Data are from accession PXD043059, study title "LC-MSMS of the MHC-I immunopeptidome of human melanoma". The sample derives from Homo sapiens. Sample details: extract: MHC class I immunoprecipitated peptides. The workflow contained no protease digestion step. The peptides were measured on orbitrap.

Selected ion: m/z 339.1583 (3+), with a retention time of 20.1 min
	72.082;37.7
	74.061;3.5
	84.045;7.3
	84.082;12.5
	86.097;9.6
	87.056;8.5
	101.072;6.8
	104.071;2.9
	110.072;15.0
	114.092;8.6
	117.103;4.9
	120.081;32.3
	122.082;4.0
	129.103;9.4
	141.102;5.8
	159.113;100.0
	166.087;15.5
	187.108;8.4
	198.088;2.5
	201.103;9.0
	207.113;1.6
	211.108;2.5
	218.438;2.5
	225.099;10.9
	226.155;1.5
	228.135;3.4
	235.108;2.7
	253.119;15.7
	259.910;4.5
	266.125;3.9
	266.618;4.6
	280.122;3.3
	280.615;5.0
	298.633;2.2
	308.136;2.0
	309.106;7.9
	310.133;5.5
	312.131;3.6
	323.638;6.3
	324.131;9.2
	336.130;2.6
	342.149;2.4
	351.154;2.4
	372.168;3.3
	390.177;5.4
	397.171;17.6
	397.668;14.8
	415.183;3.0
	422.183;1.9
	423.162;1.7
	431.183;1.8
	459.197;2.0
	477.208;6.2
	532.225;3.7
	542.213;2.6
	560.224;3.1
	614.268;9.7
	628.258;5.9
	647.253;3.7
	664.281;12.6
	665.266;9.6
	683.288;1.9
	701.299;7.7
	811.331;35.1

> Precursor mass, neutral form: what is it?
Using (m/z − 1.00728) × 3, the mass is 1014.453 Da.

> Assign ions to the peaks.
  72.082 Imm-V
  84.045 Imm-Q-NH3
  101.072 Imm-Q
  110.072 Imm-H
  120.081 Imm-F
  159.113 a2+
  166.087 y1+
  187.108 b2+
  225.099 int(SH)
  228.135 int(VQ)
  235.108 y2-H2O+
  253.119 y2+
  298.633 y5-H2O++
  312.131 int(SHS)
  342.149 y6-H2O++
  351.154 y6++
  372.168 y3-H2O+
  390.177 y3+
  415.183 y7++
  459.197 y4-H2O+
  477.208 y4+
  614.268 y5+
  683.288 y6-H2O+
  701.299 y6+

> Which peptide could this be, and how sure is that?
1. SVQSHSHSF (very high, 99%)

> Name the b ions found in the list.
b2.

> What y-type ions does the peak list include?
y1, y2, y3, y4, y5, y6 and y7.

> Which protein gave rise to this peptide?
RNA-binding protein 7 (RBM7, Q9Y580), residues 173 to 181.